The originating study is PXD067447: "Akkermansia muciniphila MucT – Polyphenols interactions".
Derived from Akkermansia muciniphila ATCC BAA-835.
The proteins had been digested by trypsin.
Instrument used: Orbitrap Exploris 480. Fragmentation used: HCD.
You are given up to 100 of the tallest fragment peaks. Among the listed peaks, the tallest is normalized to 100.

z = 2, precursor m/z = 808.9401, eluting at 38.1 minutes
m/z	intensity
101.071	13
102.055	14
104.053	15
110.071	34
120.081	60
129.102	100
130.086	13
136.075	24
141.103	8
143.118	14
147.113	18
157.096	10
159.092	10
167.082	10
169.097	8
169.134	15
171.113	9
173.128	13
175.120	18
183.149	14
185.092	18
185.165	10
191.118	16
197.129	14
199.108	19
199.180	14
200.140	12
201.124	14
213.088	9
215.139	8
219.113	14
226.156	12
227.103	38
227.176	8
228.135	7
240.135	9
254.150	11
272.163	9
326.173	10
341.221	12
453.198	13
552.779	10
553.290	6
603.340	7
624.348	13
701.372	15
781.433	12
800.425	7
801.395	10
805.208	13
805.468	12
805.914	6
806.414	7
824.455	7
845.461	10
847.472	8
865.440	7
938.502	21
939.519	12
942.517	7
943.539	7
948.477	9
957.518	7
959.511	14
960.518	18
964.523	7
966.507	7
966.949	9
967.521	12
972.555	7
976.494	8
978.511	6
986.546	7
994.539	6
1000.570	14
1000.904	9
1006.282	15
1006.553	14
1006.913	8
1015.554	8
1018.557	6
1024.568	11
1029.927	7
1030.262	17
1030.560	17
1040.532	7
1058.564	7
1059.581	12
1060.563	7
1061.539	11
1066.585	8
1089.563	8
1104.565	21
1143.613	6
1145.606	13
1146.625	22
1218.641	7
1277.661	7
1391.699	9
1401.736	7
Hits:
  LLNMSVNEIELSVR, probability 90%
Elemental formula: C69H121N19O23S | Monoisotopic mass: 1615.8603 Da | Precursor error: +3.3 ppm | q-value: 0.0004 | Residues the ladder does not order: E8-I9, E10-V13
Ion assignments: y1 +R = 175.12, y5 = 603.34, y7 +EI = 845.46, y8 +N = 959.51, y9 +V = 1058.56, y10 +S = 1145.61, b2 +LL = 227.18, b3 +N = 341.22, a2 = 199.18, p-NH3++ = 800.43, imm(E) = 102.06, imm(M) = 104.05